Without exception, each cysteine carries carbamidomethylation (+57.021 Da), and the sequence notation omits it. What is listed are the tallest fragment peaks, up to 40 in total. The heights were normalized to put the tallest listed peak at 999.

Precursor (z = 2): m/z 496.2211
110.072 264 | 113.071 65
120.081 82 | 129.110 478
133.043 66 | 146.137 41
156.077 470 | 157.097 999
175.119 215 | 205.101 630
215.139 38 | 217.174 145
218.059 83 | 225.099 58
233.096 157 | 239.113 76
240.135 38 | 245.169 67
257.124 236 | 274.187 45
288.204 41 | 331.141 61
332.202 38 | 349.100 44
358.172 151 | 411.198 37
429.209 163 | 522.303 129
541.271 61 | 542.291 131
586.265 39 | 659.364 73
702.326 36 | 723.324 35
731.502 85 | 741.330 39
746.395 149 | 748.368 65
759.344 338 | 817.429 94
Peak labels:
* 156.077 = y1+ +H
* 257.124 = y2+ +T
* 358.172 = y3+ +T
* 429.209 = y4+ +A
* 542.291 = y5+ +L
* 702.326 = y6+ +C
* 759.344 = y7+ +G
* 233.096 = b2+ +TM
* 239.113 = y2-H2O+
* 411.198 = y4-H2O+
* 741.330 = y7-H2O+
* 205.101 = a2+
* 218.059 = int(GC)
* 331.141 = int(GCL)
* 349.100 = int(MGC)
* 110.072 = imm(H)
* 133.043 = imm(C(cam))
Top candidate: TMGCLATTH
Estimated confidence: confident, 99%
PTMs: only the fixed ones; Precursor mass error: +1.4 ppm; Bonds covered: 7 of 8; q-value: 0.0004; Protein match: 4-aminobutyrate aminotransferase, mitochondrial (ABAT, P80404); Position in protein: 221-229; Neutral mass: 990.428 Da

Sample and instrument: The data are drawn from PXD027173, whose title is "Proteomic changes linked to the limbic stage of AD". Sample organism: Homo sapiens. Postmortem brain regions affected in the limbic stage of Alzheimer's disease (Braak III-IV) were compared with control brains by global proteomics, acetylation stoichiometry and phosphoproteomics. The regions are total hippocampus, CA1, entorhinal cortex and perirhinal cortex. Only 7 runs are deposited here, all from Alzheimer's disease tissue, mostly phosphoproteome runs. The sample: material: brain tissue, entorhinal cortex; clinical group: Alzheimer's disease (Braak stage III-IV); extract: NAS-d3 chemical acetylation, unenriched peptides (global proteome and acetylome). The sample was digested using trypsin. Instrument: Q Exactive HF; fragmentation: HCD.